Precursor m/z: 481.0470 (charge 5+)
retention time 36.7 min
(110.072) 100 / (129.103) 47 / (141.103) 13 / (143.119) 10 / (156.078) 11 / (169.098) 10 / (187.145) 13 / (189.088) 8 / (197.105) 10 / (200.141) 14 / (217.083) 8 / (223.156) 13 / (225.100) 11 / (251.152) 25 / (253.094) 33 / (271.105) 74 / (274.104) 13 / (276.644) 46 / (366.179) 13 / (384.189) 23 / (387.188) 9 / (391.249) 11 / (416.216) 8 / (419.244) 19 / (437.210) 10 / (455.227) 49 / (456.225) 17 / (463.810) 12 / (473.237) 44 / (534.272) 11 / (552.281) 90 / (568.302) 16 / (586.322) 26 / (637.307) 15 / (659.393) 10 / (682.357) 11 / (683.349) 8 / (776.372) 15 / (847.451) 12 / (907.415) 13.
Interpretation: KASEGLNSTLKDHIMSHPALHD (confidence 0.90)
Calculated monoisotopic mass: 2400.1856 Da | Error: +5.4 ppm | Matched intensity: 79% | Bond coverage: 10 of 21 | Source protein: tRNA:m(4)X modification enzyme TRM13 homolog (TRMT13, Q9NUP7)
Fragment assignments: 271.105 [y2+ +HD] | 384.189 [y3+ +L] | 455.227 [y4+ +A] | 552.281 [y5+ +P] | 276.644 [y5++] | 776.372 [y7+ +SH] | 907.415 [y8+ +M] | 200.141 [b2+ +KA] | 416.216 [b4+ +SE] | 473.237 [b5+ +G] | 586.322 [b6+ +L] | 253.094 [y2-H2O+] | 366.179 [y3-H2O+] | 534.272 [y5-H2O+] | 682.357 [b7-H2O+] | 141.103 [internal-PA-CO] | 169.098 [internal-PA] | 189.088 [internal-ST] | 197.105 [internal-SH-CO] | 217.083 [internal-SE] | 223.156 [internal-HI-CO] | 225.100 [internal-SH] | 251.152 [internal-HI] | 274.104 [internal-SEG] | 387.188 [internal-SEGL] | 419.244 [internal-HPAL] | 110.072 [imm. H]

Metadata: Sample organism: Homo sapiens. Fragmentation type: HCD.